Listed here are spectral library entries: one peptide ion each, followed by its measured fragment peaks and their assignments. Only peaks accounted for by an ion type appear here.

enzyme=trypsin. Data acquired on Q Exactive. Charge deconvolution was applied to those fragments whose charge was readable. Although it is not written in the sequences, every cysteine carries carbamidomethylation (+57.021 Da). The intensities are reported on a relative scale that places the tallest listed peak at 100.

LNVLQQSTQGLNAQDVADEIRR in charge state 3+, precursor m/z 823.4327
101.071 = 5 "imm(Q)",
175.118 = 11 "y1",
185.164 = 5 "VL-CO internal",
186.122 = 6 "NV-CO internal",
200.138 = 4 "a2",
211.107 = 11 "b2-NH3",
213.159 = 3 "VL internal",
214.117 = 6 "NV internal",
228.133 = 100 "b2",
242.149 = 5 "LQ internal",
257.123 = 2 "QQ internal",
299.205 = 3 "a3",
310.174 = 2 "b3-NH3",
327.201 = 50 "b3",
341.216 = 2 "VLQ internal",
370.207 = 2 "LQQ internal",
412.290 = 2 "a4",
440.281 = 3 "b4",
444.303 = 3 "y3",
455.258 = 2 "NVLQ internal",
568.341 = 2 "b5",
573.343 = 14 "y4",
671.337 = 3 "y5-NH3",
742.379 = 2 "y6-NH3",
858.475 = 15 "y7",
973.503 = 2 "y8",
1286.630 = 6 "y11",
1456.743 = 19 "y13",
1567.771 = 10 "y14-NH3",
1584.805 = 7 "y14",
1685.847 = 19 "y15",
1755.851 = 4 "y16-NH3",
1772.879 = 48 "y16",
1883.916 = 38 "y17-NH3",
1900.934 = 37 "y17",
2011.968 = 48 "y18-NH3",
2028.990 = 37 "y18",
2142.075 = 44 "y19",
2241.148 = 7 "y20"
Confidence: 99%

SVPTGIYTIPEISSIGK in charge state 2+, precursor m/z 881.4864
129.102 = 20 "y1-H2O",
130.086 = 9 "y1-NH3",
136.075 = 27 "imm(Y)",
147.112 = 17 "y1",
159.112 = 19 "a2",
186.123 = 4 "y2-H2O",
187.107 = 9 "b2",
204.134 = 16 "y2",
238.118 = 28 "PTG-H2O internal",
256.128 = 43 "PTG internal",
340.186 = 9 "IPE internal",
369.212 = 36 "PTGI internal",
404.251 = 7 "y4",
424.219 = 6 "b5-H2O",
427.218 = 5 "PEIS internal",
442.226 = 7 "b5",
491.282 = 15 "y5",
532.277 = 11 "PTGIY internal",
537.300 = 5 "b6-H2O",
604.363 = 5 "y6",
788.439 = 9 "y15(2+)",
830.460 = 100 "y8",
943.540 = 18 "y9",
1044.591 = 22 "y10",
1207.650 = 41 "y11",
1377.747 = 8 "y13"
Confidence: 99%